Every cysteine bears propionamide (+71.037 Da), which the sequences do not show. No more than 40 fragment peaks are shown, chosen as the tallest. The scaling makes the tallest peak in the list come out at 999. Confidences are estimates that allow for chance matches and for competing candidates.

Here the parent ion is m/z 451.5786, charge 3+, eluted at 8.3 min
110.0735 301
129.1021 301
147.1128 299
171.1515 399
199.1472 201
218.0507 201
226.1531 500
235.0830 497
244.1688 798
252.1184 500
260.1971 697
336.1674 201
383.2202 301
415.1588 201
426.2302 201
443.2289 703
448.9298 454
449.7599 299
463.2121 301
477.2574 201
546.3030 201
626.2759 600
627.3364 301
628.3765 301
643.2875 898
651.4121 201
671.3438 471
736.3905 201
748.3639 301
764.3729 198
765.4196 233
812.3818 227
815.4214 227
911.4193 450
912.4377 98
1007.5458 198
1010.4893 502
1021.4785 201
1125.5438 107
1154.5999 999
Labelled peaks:
1154.5999	y10
244.1688	y2
1010.4893	b9
911.4193	b8
171.1515	a2
110.0735	immonium H
129.1021	y1-H2O
383.2202	y7^2+
627.3364	y11^2+
628.3765	y6
147.1128	y1
765.4196	y7
199.1472	b2
1007.5458	y9
Suggested sequence: VVM(+15.99)ELHADVVPK
Confidence in the match: very high, 99%
Modified residues: oxidation on M3
Molecular formula: C60H101N15O18S
Precursor error: -2.2 ppm
Share of listed intensity explained: 39%
Backbone bonds with an ion: 9 of 11
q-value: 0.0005
Source protein: Peptidyl-prolyl cis-trans isomerase (ppiaa, A0A8P4GLS2)
Protein positions: 20-31
Organism: Dicentrarchus labrax

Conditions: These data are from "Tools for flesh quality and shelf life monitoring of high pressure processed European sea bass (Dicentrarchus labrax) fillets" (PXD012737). The sample material stems from Dicentrarchus labrax. Recorded for this sample: run type: pooled QC. Proteins were proteolysed with trypsin. The instrument was TripleTOF 5600.